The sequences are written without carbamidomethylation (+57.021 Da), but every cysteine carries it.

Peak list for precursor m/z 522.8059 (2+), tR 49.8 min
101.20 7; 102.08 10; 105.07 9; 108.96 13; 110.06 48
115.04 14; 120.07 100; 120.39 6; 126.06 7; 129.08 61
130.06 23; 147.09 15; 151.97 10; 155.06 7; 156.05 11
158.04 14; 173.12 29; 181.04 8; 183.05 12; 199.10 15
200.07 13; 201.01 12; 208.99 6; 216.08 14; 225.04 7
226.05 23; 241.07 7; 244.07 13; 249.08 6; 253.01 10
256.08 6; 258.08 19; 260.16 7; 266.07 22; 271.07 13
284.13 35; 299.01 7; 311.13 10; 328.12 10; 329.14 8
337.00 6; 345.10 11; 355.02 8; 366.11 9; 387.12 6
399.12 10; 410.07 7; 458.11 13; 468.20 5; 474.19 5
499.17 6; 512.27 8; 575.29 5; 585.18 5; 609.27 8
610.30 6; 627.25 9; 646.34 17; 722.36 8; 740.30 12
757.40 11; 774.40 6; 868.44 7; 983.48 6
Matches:
1) (+43.01)-NLQATTIIK 0.40
Neutral mass: 1043.597 Da
Labelled peaks:
129.08: y1-H2O
147.09: y1
158.04: b1
253.01: b2-H2O
260.16: y2
271.07: b2
399.12: b3
474.19: y4
575.29: y5
646.34: y6
757.40: y7-NH3 or a7
774.40: y7

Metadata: Protein digestion was performed with trypsin. Peptide fragmentation: HCD. The fragment scans are low resolution (about ±0.5 m/z).